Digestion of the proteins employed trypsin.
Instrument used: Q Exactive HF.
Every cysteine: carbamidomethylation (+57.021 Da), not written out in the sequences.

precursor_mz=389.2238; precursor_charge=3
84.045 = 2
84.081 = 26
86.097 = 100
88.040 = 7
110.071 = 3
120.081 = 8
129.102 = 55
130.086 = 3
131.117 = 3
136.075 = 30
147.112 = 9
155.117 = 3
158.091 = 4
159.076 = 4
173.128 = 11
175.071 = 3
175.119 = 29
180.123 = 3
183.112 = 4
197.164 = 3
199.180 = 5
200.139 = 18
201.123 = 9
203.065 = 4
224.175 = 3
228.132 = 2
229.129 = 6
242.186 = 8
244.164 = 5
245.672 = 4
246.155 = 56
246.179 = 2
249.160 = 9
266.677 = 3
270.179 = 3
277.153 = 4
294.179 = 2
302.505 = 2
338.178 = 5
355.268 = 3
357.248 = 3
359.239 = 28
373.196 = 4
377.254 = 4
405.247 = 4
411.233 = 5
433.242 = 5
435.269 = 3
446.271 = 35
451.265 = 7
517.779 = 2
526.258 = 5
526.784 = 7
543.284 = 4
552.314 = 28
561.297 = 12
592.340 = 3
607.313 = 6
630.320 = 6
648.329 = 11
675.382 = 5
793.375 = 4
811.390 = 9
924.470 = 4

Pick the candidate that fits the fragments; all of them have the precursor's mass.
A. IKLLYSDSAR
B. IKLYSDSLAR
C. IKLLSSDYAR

B
Match counts for b and y ions: 7 for A, 12 for B and 7 for C.

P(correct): 0.99
Fragment matches: y1 (175.119) | y2 (246.155) | y3 (359.239) | y3++ (180.123) | y4 (446.271) | y5 (561.297) | y6 (648.329) | y7 (811.390) | y8 (924.470) | y9++ (526.784) | b2 (242.186) | b3 (355.268) | y1-NH3 (158.091) | y2-NH3 (229.129) | y5-H2O (543.284) | y6-H2O (630.320) | y7-H2O (793.375) | y9-H2O++ (517.779) | b2-H2O (224.175) | b5-H2O++ (294.179) | SL-CO internal (173.128) | SD-CO internal (175.071) | SL-H2O internal (183.112) | SL internal (201.123) | SD internal (203.065) | LY-CO internal (249.160) | LY internal (277.153) | KLY internal (405.247) | imm K-NH3 (84.081) | imm L/I (86.097) | imm D (88.040) | imm Y (136.075)